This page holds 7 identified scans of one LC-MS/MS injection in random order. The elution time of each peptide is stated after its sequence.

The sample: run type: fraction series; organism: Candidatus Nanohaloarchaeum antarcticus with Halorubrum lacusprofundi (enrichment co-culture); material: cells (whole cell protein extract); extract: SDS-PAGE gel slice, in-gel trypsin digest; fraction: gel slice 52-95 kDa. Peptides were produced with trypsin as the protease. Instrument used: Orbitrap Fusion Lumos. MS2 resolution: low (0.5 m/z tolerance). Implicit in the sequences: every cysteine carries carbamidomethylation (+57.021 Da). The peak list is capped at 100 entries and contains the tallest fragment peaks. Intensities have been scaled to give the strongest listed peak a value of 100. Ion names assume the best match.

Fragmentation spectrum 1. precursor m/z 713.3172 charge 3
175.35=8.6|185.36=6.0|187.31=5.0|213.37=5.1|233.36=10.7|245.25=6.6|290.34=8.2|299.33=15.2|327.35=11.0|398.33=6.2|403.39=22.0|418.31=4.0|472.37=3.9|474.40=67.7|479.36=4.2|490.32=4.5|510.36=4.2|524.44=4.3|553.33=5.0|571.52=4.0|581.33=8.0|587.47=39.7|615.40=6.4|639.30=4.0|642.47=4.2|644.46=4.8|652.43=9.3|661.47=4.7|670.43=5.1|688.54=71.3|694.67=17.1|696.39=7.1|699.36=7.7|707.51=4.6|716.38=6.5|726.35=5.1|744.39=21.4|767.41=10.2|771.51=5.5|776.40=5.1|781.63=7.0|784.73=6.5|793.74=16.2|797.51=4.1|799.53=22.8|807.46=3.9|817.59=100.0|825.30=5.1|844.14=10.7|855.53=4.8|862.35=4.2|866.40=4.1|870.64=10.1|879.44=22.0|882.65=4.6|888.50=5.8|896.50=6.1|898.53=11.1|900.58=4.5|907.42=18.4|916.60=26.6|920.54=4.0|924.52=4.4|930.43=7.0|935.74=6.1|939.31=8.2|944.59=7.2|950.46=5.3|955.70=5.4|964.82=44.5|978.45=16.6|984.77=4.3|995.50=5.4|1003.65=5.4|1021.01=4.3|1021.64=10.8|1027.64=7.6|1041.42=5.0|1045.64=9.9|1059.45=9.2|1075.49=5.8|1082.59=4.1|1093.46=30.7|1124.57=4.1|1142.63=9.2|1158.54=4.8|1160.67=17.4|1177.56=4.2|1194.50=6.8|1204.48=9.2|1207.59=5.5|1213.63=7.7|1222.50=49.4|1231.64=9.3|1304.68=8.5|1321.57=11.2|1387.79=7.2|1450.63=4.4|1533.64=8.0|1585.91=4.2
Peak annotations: 175.35 [y1] | 290.34 [y2] | 299.33 [a2] | 327.35 [b2] | 398.33 [b3] | 403.39 [y3] | 474.40 [y4] | 587.47 [y5] | 615.40 [b5] | 652.43 [b11-H2O 2+] | 661.47 [b11 2+] | 688.54 [y6] | 744.39 [b6] | 767.41 [b13-H2O 2+] | 776.40 [b13 2+] | 799.53 [y7-H2O] | 817.59 [y7] | 879.44 [a7] | 907.42 [b7] | 916.60 [y8] | 950.46 [a8] | 978.45 [b8] | 1027.64 [y9-H2O] | 1045.64 [y9] | 1075.49 [b9-H2O] | 1093.46 [b9] | 1142.63 [y10-H2O] | 1160.67 [y10] | 1204.48 [b10-H2O] | 1222.50 [b10] | 1231.64 [y11] | 1321.57 [b11] | 1450.63 [b12] | 1533.64 [b13-H2O]
Ranked matches: {"YYAGCEYADEVETLAIDR": 0.99}
Elution time: 36.2 minutes

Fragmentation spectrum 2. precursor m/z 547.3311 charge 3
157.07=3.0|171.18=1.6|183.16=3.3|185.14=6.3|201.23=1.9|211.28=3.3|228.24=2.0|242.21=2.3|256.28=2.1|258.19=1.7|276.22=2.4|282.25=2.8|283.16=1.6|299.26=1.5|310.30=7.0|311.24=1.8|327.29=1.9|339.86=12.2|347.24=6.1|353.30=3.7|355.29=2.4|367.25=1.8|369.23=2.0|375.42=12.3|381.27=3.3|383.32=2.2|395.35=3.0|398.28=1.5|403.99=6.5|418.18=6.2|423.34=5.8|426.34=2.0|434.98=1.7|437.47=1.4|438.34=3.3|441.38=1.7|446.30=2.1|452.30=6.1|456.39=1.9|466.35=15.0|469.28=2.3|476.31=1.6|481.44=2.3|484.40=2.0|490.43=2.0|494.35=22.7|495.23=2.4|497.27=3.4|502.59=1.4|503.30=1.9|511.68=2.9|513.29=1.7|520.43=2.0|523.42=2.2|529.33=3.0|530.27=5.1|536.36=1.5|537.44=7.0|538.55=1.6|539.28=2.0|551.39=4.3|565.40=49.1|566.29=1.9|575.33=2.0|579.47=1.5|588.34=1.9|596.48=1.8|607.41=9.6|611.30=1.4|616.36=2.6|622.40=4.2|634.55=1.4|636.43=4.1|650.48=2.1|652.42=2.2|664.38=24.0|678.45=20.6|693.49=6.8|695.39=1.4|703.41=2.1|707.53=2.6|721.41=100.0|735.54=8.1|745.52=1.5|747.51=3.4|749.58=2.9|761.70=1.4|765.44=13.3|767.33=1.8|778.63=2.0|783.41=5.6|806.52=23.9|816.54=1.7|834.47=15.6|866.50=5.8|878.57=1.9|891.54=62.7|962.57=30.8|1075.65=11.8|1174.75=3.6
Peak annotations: 157.07 [a2] | 185.14 [b2] | 228.24 [a3] | 256.28 [b3] | 276.22 [y2] | 339.86 [b7 2+] | 347.24 [y3] | 353.30 [b4] | 375.42 [b8 2+] | 403.99 [b9 2+] | 446.30 [y9 2+] | 466.35 [b5] | 494.35 [y4] | 495.23 [y4 13C] | 537.44 [a6] | 565.40 [b6] | 566.29 [b6 13C] | 607.41 [y5] | 664.38 [y6] | 678.45 [b7] | 703.41 [y7-H2O] | 721.41 [y7] | 747.51 [b16 2+] | 749.58 [b8] | 806.52 [b9] | 834.47 [y8] | 891.54 [y9] | 962.57 [y10] | 1075.65 [y11] | 1174.75 [y12]
Ranked matches: {"LAAPIVLAGLGGIFAEK": 0.99}
Elution time: 44.2 minutes

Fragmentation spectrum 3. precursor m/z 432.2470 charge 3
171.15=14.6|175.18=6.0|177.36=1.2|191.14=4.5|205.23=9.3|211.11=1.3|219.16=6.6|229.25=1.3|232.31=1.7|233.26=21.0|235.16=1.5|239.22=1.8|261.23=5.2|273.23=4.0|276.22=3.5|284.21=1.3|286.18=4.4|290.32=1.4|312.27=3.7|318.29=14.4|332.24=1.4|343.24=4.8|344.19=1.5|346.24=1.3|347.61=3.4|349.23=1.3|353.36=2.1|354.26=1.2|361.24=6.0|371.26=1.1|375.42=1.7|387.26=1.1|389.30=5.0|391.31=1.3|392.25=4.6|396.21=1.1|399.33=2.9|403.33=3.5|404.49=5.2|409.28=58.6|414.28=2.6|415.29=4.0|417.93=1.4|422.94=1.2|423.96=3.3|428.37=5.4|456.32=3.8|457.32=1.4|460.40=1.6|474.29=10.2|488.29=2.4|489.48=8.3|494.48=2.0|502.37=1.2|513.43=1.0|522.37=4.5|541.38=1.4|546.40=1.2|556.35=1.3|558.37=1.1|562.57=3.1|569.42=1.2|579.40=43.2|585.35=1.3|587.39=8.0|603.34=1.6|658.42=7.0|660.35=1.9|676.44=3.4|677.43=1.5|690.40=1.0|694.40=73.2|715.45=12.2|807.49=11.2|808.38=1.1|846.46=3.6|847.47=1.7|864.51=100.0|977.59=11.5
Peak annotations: 171.15 [b2] | 175.18 [y1] | 205.23 [y3 2+] | 312.27 [y2] | 318.29 [b3] | 392.25 [y3-NH3] | 403.33 [a4] | 404.49 [y7 2+] | 409.28 [y3] | 488.29 [b5] | 489.48 [y9 2+] | 522.37 [y4] | 579.40 [y5] | 676.44 [y6-H2O] | 677.43 [y6-H2O 13C] | 694.40 [y6] | 807.49 [y7] | 808.38 [y7 13C] | 846.46 [y8-H2O] | 847.47 [y8-H2O 13C] | 864.51 [y8] | 977.59 [y9]
Ranked matches: {"VAFIGIDGLPHR": 0.99}
Elution time: 33.7 minutes

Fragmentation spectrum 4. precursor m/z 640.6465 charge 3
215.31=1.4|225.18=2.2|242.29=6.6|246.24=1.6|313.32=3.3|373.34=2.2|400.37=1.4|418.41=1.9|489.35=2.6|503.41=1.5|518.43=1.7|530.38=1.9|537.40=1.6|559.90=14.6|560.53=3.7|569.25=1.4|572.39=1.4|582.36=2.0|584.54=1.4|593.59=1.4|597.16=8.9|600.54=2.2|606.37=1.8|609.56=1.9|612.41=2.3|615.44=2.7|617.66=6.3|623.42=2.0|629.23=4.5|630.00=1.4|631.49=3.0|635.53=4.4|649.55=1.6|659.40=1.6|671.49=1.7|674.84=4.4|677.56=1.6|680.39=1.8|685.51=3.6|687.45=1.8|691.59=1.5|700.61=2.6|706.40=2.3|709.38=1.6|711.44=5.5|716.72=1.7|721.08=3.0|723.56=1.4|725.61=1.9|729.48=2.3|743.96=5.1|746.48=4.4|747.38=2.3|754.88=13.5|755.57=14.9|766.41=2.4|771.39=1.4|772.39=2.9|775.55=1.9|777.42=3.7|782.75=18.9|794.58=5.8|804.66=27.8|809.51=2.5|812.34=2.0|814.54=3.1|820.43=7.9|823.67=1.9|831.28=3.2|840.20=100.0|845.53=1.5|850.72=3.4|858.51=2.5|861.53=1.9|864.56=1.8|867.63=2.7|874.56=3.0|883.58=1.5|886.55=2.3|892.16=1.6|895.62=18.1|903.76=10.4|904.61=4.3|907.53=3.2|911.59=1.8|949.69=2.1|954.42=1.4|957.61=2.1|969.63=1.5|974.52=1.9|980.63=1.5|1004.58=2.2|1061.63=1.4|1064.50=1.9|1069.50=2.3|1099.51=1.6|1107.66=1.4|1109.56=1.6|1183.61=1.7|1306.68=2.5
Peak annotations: 225.18 [b2-NH3] | 242.29 [b2] | 313.32 [b3] | 373.34 [y3] | 559.90 [y9 2+] | 597.16 [y15-H2O 3+] | 615.44 [y5] | 617.66 [y10 2+] | 674.84 [y11 2+] | 754.88 [y12 2+] | 804.66 [y13 2+] | 840.20 [y14 2+] | 903.76 [y15 2+] | 949.69 [b8]
Ranked matches: {"LQAVCDDFRAELETPR": 0.99}
Elution time: 31.7 minutes

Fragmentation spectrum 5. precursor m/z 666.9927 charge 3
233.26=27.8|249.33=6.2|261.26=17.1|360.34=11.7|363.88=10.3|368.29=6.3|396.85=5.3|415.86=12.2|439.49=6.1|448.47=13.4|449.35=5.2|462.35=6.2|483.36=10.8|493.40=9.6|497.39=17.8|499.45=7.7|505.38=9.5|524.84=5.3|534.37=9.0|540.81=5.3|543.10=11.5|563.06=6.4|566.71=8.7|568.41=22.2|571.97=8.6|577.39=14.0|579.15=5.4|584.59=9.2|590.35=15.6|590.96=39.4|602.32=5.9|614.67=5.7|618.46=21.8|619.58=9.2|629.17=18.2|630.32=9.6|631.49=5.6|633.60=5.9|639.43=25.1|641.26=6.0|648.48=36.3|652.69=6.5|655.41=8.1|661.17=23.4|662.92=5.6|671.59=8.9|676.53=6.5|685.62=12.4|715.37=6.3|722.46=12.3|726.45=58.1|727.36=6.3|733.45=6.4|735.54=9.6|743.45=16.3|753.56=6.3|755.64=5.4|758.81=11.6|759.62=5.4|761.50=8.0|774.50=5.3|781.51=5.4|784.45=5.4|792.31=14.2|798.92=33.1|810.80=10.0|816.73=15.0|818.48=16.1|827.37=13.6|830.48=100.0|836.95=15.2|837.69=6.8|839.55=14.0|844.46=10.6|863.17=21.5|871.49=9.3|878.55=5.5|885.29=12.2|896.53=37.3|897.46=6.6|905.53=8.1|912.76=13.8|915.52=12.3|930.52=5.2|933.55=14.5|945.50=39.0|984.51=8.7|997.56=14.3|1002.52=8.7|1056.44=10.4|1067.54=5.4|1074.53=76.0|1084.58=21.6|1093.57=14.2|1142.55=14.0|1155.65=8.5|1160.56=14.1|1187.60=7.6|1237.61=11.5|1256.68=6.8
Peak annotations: 249.33 [y4 2+] | 360.34 [y3] | 363.88 [y7 2+] | 368.29 [b3] | 483.36 [b4] | 497.39 [y4] | 499.45 [y10 2+] | 543.10 [y11 2+] | 568.41 [y5] | 571.97 [b11-H2O 2+] | 602.32 [a5] | 629.17 [y13 2+] | 639.43 [y6] | 661.17 [precursor-H2O 3+] | 676.53 [y14-H2O 2+] | 685.62 [y14 2+] | 726.45 [y7] | 727.36 [y7 13C] | 743.45 [b6] | 816.73 [y16 2+] | 839.55 [y8] | 844.46 [b7] | 878.55 [y9-H2O] | 885.29 [y17 2+] | 896.53 [y9] | 915.52 [b8] | 984.51 [b9-H2O] | 997.56 [y10] | 1002.52 [b9] | 1084.58 [y11] | 1142.55 [b11-H2O] | 1155.65 [y12] | 1160.56 [b11] | 1256.68 [y13]
Ranked matches: {"TEHDFLTASTGLSAAHGQR": 0.99}
Elution time: 28.0 minutes

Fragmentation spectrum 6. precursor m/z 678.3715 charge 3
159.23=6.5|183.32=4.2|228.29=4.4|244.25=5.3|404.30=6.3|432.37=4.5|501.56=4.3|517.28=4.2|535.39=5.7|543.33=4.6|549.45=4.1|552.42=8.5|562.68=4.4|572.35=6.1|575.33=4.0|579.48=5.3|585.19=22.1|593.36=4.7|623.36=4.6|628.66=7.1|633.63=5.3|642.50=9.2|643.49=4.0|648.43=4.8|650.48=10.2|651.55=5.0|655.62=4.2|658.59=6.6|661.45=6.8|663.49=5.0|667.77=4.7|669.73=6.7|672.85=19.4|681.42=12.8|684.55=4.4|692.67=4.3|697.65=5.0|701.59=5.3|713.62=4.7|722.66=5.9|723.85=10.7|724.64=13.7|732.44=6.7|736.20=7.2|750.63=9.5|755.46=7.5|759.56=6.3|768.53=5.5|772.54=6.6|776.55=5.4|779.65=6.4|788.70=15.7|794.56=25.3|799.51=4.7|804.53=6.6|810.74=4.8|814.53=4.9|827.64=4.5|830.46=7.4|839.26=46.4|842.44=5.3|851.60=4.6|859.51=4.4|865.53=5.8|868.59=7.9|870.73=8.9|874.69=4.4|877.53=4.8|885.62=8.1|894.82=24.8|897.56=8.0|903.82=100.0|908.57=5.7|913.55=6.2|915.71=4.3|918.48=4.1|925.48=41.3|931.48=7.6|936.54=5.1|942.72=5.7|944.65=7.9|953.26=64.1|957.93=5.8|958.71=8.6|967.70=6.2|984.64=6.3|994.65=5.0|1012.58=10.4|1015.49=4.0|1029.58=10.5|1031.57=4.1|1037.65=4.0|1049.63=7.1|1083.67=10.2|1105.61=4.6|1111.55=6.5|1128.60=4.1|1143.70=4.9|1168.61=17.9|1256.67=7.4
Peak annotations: 228.29 [b2] | 549.45 [y10 2+] | 572.35 [y5] | 585.19 [y11 2+] | 642.50 [y12 2+] | 672.85 [precursor-H2O 3+] | 701.59 [y6] | 723.85 [y13 2+] | 732.44 [b6-H2O] | 750.63 [b6] | 772.54 [y7] | 788.70 [y14 2+] | 839.26 [y15 2+] | 865.53 [b7] | 885.62 [y8] | 894.82 [y16-H2O 2+] | 903.82 [y16 2+] | 936.54 [b8] | 953.26 [y17 2+] | 984.64 [y9] | 1049.63 [b9] | 1168.61 [y11]
Ranked matches: {"KVETEYDAIVLAEAGLRR": 0.99}
Elution time: 34.3 minutes

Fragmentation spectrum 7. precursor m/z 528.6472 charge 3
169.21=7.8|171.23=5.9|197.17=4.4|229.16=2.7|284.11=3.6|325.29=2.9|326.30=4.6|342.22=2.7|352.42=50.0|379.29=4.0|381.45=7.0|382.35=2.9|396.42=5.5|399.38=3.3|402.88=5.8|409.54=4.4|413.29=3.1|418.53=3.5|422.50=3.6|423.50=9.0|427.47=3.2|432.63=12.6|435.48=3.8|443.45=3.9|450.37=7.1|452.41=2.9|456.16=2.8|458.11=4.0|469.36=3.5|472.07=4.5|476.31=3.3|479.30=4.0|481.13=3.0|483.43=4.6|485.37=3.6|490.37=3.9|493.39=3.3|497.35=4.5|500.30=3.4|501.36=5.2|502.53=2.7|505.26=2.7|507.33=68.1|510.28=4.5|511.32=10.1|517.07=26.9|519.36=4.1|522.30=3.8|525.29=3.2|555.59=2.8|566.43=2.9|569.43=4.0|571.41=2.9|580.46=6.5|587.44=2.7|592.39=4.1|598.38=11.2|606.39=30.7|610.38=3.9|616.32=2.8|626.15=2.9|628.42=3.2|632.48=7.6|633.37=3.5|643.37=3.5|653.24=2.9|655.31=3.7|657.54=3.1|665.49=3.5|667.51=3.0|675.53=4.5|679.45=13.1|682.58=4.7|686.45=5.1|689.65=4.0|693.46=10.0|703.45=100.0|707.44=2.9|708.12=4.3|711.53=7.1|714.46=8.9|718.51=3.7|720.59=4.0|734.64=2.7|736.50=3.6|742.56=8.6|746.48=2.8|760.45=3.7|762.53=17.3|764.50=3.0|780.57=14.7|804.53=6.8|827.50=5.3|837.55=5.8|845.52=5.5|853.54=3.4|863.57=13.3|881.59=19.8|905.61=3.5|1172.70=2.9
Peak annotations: 171.23 [b2] | 352.42 [y7 2+] | 379.29 [y3] | 432.63 [b9-H2O 2+ or b9-NH3 2+] | 450.37 [y4] | 469.36 [b5] | 507.33 [y5] | 566.43 [b6] | 606.39 [y6] | 679.45 [b7] | 686.45 [y7-NH3] | 703.45 [y7] | 707.44 [y14 2+] | 762.53 [b8-H2O] | 780.57 [b8] | 804.53 [y8] | 863.57 [b9-H2O] | 881.59 [b9] | 905.61 [y9] | 1172.70 [y12]
Ranked matches: {"VAIKGPLTTPVGAGFR": 0.99}
Elution time: 32.0 minutes